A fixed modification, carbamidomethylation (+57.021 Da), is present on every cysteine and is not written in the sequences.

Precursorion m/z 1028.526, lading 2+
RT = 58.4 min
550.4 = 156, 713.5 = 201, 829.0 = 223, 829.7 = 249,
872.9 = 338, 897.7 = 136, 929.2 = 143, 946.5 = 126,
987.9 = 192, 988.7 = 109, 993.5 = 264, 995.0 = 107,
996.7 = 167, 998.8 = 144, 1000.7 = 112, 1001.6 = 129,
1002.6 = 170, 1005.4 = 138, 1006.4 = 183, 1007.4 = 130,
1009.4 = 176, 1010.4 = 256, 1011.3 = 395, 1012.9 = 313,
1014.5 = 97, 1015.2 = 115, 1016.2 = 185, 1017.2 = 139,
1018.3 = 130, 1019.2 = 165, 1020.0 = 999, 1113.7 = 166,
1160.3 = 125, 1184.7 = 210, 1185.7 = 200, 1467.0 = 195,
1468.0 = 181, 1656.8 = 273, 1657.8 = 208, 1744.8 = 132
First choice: QALSPDM(+15.99)LATDLAYYLVR - highly likely
Elemental formula: C92H146N22O29S
Explained intensity: 25%
Bond coverage: 8 of 17
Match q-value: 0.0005
Protein: Argininosuccinate lyase (Asl, Q91YI0)
Residues: 362-379
Species: Mus musculus
Labelled peaks: y4 550.4 | y5 713.5 | y14(2+) 829.0 | y15(2+) 872.9 | y7 897.7 | y16(2+) 929.2 | y9 1113.7 | y10 1184.7 | y14 1656.8 | y14 M+1 1657.8

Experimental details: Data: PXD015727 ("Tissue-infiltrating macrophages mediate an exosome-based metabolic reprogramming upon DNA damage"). Derived from Mus musculus. Experimental condition: run type: fraction series; material: bone marrow-derived macrophage conditioned medium; medium: serum-free medium; time: 24 hours culture; extract: SDS-PAGE gel slices, in-gel trypsin digest. Protein cleavage by trypsin. Measured on LTQ Orbitrap. Fragments were measured at unit resolution, so match them within 0.5 m/z.